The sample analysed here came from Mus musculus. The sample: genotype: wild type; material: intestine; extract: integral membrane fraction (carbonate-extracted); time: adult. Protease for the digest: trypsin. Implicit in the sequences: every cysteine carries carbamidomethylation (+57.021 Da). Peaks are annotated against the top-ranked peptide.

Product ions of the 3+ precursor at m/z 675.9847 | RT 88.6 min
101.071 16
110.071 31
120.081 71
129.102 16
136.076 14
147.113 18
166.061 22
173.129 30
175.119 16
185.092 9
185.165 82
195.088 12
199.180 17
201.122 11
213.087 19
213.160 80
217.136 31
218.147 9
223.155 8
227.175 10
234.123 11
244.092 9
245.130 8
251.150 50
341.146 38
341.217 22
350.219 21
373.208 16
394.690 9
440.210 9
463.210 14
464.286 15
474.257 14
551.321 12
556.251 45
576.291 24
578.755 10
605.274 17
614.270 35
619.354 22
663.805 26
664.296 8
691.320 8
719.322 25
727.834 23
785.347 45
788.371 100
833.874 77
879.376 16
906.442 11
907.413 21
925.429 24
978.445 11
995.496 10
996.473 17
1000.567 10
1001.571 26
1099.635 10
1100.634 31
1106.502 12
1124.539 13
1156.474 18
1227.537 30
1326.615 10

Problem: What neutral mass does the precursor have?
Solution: 2024.932 Da, which is the difference m/z − 1.00728 multiplied by 3.

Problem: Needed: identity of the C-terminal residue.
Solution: Arginine, symbol R.

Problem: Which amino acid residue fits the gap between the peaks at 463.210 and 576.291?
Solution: A gap of 113.081 fits leucine or isoleucine (L/I), residue mass 113.084.

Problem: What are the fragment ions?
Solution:
| m/z | ion |
|---|---|
| 175.119 | y(1) +R |
| 463.210 | y(3) +CQ |
| 576.291 | y(4) +I |
| 691.320 | y(5) +D |
| 788.371 | y(6) +P |
| 394.690 | y(6)++ |
| 925.429 | y(7) +H |
| 996.473 | y(8) +A |
| 578.755 | y(9)++ +C |
| 1227.537 | y(10) +A |
| 614.270 | y(10)++ |
| 1326.615 | y(11) +V |
| 663.805 | y(11)++ |
| 727.834 | y(12)++ +Q |
| 785.347 | y(13)++ +D |
| 833.874 | y(14)++ +P |
| 556.251 | y(14)+++ |
| 907.413 | y(15)++ +F |
| 605.274 | y(15)+++ |
| 213.160 | b(2) +VL |
| 719.322 | y(12)-NH3++ |
| 185.165 | a(2) |
| 185.092 | internal PD-CO |
| 213.087 | internal PD |
| 244.092 | internal DQ |
| 245.130 | internal FP |
| 341.146 | internal PDQ |
| 101.071 | imm(Q) |
| 110.071 | imm(H) |
| 120.081 | imm(F) |

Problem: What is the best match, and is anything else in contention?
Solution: VLFPDQVACAHPDICQR
Est. probability: 90%